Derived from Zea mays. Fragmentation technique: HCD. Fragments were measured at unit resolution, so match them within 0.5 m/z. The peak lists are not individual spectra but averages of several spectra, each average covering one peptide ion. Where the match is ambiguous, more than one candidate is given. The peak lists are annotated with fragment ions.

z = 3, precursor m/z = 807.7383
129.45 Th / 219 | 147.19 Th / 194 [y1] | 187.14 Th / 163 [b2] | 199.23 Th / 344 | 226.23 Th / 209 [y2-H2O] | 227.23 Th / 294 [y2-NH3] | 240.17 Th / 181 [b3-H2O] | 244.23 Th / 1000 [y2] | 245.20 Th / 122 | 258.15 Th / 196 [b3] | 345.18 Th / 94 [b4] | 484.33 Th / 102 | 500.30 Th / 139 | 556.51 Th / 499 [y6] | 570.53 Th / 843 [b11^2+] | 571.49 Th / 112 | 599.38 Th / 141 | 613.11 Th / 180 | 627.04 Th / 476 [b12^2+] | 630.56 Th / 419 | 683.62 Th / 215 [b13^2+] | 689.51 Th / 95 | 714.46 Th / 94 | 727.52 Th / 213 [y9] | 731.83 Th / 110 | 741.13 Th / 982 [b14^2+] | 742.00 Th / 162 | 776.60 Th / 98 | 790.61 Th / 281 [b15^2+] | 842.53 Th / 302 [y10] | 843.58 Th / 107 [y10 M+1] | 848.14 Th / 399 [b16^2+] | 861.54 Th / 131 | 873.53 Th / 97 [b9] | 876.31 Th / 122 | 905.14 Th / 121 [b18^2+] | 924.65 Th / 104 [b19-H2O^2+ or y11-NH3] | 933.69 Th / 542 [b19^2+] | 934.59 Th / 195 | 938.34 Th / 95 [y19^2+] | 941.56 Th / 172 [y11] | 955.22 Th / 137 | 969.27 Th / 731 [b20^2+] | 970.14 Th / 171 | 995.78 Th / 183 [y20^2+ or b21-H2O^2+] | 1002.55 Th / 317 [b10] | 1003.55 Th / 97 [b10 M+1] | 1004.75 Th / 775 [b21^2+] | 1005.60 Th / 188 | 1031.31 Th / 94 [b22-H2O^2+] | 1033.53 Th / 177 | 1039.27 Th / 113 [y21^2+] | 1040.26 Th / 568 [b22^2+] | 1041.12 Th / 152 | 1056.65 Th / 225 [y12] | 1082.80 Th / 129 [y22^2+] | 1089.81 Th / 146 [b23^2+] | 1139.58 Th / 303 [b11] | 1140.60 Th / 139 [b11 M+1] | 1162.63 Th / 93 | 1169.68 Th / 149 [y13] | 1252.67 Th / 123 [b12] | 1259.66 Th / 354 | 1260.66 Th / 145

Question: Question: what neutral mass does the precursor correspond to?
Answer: By the relation M = (m/z − 1.00728) × 3, M is 2420.193 Da.

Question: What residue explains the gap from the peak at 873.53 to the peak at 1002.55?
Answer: It works out to 129.02, which fits glutamate (E) (residue mass 129.04).

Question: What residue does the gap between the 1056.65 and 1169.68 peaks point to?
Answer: The spacing comes out at 113.03. That corresponds to leucine or isoleucine (L/I), residue mass 113.08.

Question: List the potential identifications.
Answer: [Acetyl]-GSASSDGLREHLLDVDGGGAAAVPK - almost certain, 99%

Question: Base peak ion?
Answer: m/z 244.23 is due to y2, that is, the last 2 residues (PK), charge 1+.

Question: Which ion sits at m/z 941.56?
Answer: Assignment for m/z 941.56: y11, i.e. the last 11 residues (VDGGGAAAVPK), charge 1+.

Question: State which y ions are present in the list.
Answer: y1, y2, y6, y9, y10, y11, y12, y13, y19, y21 and y22.

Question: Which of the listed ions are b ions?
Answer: b2, b3, b4, b9, b10, b11, b12, b13, b14, b15, b16, b18, b19, b20, b21, b22 and b23.